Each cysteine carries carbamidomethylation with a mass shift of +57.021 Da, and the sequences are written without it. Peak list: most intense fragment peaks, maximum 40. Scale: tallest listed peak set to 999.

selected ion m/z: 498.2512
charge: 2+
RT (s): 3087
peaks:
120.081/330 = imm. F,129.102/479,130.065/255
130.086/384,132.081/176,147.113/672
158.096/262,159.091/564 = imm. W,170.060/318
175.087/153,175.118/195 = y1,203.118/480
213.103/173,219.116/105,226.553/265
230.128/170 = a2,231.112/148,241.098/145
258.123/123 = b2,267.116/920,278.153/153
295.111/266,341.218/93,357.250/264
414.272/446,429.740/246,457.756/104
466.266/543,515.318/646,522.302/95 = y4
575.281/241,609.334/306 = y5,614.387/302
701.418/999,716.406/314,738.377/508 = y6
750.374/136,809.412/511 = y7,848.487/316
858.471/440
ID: WAESFVTR
Posterior probability: 0.99
Modifications: none
Elemental formula: C46H66N12O13
Calculated mass: 994.4872 Da
Precursor error: +0.6 ppm
Explained intensity: 21%
Backbone bonds with an ion: 5 of 7
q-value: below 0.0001
Order taken from the database: F5-T7

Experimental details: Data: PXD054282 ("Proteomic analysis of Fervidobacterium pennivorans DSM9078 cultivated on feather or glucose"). Derived from Fervidobacterium pennivorans DSM 9078. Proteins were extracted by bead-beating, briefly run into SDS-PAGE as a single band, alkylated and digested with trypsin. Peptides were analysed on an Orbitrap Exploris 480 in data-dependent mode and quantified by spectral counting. Conditions of this sample: strain: DSM 9078; genome: CP003260. Proteins were cut into peptides with trypsin. Spectra from Orbitrap Exploris 480.